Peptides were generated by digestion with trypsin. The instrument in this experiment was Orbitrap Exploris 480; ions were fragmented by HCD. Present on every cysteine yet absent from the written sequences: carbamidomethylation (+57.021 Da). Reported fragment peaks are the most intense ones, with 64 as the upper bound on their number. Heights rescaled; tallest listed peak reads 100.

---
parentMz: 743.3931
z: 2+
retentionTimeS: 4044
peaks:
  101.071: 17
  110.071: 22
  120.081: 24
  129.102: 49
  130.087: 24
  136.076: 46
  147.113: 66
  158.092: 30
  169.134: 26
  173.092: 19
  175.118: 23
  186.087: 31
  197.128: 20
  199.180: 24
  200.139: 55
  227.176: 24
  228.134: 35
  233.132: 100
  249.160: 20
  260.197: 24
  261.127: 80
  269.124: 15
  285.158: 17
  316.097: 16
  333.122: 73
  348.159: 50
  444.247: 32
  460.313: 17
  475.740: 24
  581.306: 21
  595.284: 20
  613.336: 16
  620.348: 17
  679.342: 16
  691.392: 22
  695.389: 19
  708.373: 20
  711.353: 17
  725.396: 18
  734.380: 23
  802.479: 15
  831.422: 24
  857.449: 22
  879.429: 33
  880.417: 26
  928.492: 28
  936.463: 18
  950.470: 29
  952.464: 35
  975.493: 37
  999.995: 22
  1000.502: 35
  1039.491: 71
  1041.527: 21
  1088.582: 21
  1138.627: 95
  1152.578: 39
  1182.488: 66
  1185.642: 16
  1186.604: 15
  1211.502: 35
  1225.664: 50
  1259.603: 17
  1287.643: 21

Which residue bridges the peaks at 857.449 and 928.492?
The gap equals 71.043 and corresponds to alanine (A), which has a residue mass of 71.037.

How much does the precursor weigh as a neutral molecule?
Result 1484.772 Da; calc: (m/z − 1.00728) × 2.

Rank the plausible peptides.
M[Oxidation]ISPLAYIHPEAK
Match confidence: near certain, 99%

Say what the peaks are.
imm H at 110.071; y1-H2O+ at 129.102; y1-NH3+ at 130.087; imm Y at 136.076; y1+ at 147.113; b2-CH4SO+ at 197.128; y2-H2O+ at 200.139; a2+ at 233.132; b2+ at 261.127; b3+ at 348.159; y4+ at 444.247; y5+ at 581.306; y11++ at 613.336; internal-PLAYIH at 695.389; precursor-H2O++ at 734.380; y7+ at 857.449; y8+ at 928.492; y10+ at 1138.627; y11+ at 1225.664
Probable co-eluting peptide: NAM[Oxidation]LSNM[Oxidation]ACSLIK, charge 2, m/z 742.85; its peaks: b2+ at 186.087; y2+ at 260.197; b3+ at 333.122; y4+ at 460.313; y5+ at 620.348; y8+ at 952.464; y9+ at 1039.491; y10+ at 1152.578